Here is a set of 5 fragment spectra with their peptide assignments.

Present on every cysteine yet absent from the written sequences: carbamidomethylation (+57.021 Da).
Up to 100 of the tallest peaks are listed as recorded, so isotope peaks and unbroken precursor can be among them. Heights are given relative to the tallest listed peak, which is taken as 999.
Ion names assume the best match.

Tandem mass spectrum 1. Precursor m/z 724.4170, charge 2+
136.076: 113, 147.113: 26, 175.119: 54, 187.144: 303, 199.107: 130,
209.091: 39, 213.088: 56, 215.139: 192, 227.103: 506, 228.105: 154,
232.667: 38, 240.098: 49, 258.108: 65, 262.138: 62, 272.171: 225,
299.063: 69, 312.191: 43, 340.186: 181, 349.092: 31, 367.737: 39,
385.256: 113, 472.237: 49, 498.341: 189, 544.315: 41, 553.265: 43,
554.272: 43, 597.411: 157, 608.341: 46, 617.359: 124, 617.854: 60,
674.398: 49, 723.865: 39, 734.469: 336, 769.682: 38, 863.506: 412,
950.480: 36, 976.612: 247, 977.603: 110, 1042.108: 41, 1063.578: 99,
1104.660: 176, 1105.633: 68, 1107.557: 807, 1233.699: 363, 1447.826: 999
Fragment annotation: {"175.119": "y1 +R", "272.171": "y2 +P", "385.256": "y3 +L", "498.341": "y4 +L", "597.411": "y5 +V", "734.469": "y6 +H", "367.737": "y6(2+)", "863.506": "y7 +E", "1104.660": "y9 +QL", "1233.699": "y10 +E", "617.359": "y10(2+)", "215.139": "b2 +TL", "472.237": "b4 +EQ", "950.480": "b8", "1063.578": "b9 +L", "544.315": "y9-17(2+)", "608.341": "y10-18(2+)", "187.144": "a2", "1447.826": "p", "240.098": "internal EQ-18", "258.108": "internal EQ", "617.854": "y10(2+) 13C"}
Best match: TLEQLEHVLLPR, probability 99%
Mods: none
Chemical formula: C65H110N18O19
Calculated mass: 1446.8195 Da
Precursor mass error: -0.0 ppm
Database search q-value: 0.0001
Precursor neutral mass: 1446.819 Da
Order taken from the database: T1-L2

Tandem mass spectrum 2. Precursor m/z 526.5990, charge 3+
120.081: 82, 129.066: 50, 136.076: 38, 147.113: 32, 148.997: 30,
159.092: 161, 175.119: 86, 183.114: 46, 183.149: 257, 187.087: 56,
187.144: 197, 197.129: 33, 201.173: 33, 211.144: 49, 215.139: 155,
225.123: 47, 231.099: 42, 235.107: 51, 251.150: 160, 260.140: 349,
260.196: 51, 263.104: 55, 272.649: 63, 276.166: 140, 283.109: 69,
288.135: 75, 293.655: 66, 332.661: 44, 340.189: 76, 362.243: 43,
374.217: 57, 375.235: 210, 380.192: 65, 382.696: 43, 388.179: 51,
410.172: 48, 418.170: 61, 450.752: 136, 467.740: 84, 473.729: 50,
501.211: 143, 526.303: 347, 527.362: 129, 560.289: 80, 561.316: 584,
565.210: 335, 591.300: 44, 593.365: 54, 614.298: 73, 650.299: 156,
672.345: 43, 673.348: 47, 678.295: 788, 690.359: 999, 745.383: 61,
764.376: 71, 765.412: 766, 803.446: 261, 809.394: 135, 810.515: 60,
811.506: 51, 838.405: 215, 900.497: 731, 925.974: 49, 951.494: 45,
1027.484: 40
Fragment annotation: {"175.119": "y1 +R", "276.166": "y2 +T", "375.235": "y3 +V", "561.316": "y4 +W", "690.359": "y5 +E", "803.446": "y6 +I", "900.497": "y7 +P", "450.752": "y7(2+)", "418.170": "b3 +KCE", "565.210": "b4 +M(ox)", "283.109": "b4(2+)", "678.295": "b5 +I", "388.179": "b6(2+) +P", "272.649": "y4-17(2+)", "672.345": "y5-18", "501.211": "b4-64", "614.298": "b5-64", "650.299": "a5", "183.149": "internal IP-28", "211.144": "internal IP", "340.189": "internal PIE", "159.092": "W immonium"}
Best match: KCEM(ox)IPIEWVTR, probability 99%
Mods: oxidation on M4
Chemical formula: C69H112N18O20S2
Calculated mass: 1576.7742 Da
Precursor mass error: +0.6 ppm
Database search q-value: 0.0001
Precursor neutral mass: 1576.775 Da
Order taken from the database: K1-E3

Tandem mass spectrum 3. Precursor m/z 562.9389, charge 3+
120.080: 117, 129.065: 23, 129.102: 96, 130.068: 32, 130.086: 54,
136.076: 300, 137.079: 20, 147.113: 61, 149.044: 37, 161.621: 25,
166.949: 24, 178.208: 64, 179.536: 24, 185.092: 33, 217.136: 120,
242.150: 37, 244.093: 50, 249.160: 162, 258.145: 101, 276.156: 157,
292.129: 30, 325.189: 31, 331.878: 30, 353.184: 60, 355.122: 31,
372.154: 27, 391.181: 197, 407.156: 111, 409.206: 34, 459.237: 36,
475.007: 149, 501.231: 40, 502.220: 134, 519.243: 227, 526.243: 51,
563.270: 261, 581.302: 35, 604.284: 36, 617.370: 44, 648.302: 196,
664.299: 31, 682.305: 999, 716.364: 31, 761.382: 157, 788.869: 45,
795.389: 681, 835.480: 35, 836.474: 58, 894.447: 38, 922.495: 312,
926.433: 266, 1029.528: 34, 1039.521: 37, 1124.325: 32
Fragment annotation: {"147.113": "y1 +K", "276.156": "y2 +E", "391.181": "y3 +D", "519.243": "y4 +Q", "682.305": "y5 +Y", "795.389": "y6 +I", "926.433": "y7 +M", "1039.521": "y8 +L", "648.302": "b6", "761.382": "b7 +L", "129.102": "y1-18", "130.086": "y1-17", "258.145": "y2-18", "130.068": "y2-17(2+)", "501.231": "y4-18", "502.220": "y4-17", "664.299": "y5-18", "249.160": "a2", "129.065": "internal AG", "242.150": "internal AGL", "244.093": "internal DQ", "292.129": "internal YQ", "372.154": "internal DQAG", "407.156": "internal YDQ", "136.076": "Y immonium", "137.079": "Y immonium 13C"}
Best match: LYDQAGLMIYQDEK, probability 99%
Mods: none
Chemical formula: C75H115N17O25S
Calculated mass: 1685.7971 Da
Precursor mass error: -1.3 ppm
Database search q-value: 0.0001
Precursor neutral mass: 1685.795 Da
Order taken from the database: L1-G6

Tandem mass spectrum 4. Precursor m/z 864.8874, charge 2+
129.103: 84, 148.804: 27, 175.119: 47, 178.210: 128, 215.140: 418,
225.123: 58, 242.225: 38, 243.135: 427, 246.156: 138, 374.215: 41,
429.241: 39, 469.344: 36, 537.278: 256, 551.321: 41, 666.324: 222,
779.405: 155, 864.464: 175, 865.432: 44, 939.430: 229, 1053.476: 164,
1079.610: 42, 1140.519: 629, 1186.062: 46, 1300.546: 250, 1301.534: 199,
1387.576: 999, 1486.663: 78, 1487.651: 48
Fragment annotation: {"175.119": "y1 +R", "246.156": "y2 +A", "374.215": "y3 +Q", "537.278": "y4 +Y", "666.324": "y5 +E", "779.405": "y6 +L", "939.430": "y7 +C", "1053.476": "y8 +N", "1140.519": "y9 +S", "1300.546": "y10 +C", "1387.576": "y11 +S", "1486.663": "y12 +V", "243.135": "b2 +EL", "429.241": "b4 +VS", "225.123": "b2-18", "215.140": "a2"}
Best match: ELVSCSNCLEYQAR, probability 99%
Mods: only the fixed ones
Chemical formula: C70H113N21O26S2
Calculated mass: 1727.7607 Da
Precursor mass error: -0.3 ppm
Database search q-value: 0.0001
Precursor neutral mass: 1727.760 Da
Order taken from the database: E1-L2

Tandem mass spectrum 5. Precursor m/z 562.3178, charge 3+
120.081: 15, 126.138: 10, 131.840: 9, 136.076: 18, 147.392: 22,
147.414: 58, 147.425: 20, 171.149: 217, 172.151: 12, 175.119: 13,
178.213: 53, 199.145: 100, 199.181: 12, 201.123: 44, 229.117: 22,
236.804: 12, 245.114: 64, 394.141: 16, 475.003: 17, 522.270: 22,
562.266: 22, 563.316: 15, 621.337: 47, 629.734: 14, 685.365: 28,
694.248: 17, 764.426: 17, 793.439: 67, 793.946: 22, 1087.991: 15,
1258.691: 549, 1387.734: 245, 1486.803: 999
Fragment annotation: {"175.119": "y1 +R", "1258.691": "y10", "1387.734": "y11 +E", "1486.803": "y12 +V", "793.439": "y13(2+) +V", "199.145": "b2 +VV", "621.337": "y10-17(2+)", "685.365": "y11-18(2+)", "171.149": "a2", "201.123": "internal VE-28", "229.117": "internal VE", "120.081": "F immonium", "172.151": "a2 13C", "793.946": "y13(2+) 13C"}
Best match: VVVEPLELAQEFRR, probability 90%
Mods: none
Chemical formula: C76H125N21O22
Calculated mass: 1683.9308 Da
Precursor mass error: +0.5 ppm
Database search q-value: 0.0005
Precursor neutral mass: 1683.932 Da
Order taken from the database: P5-R13

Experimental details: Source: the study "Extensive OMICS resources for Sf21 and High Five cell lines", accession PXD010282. The study's record names Spodoptera frugiperda and Trichoplusia ni. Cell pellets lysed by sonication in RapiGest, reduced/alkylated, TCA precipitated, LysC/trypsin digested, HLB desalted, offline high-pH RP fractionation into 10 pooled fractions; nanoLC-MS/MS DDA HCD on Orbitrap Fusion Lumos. Protein cleavage by trypsin. Processing: isotope clusters collapsed and converted to charge 1; other peaks left as measured.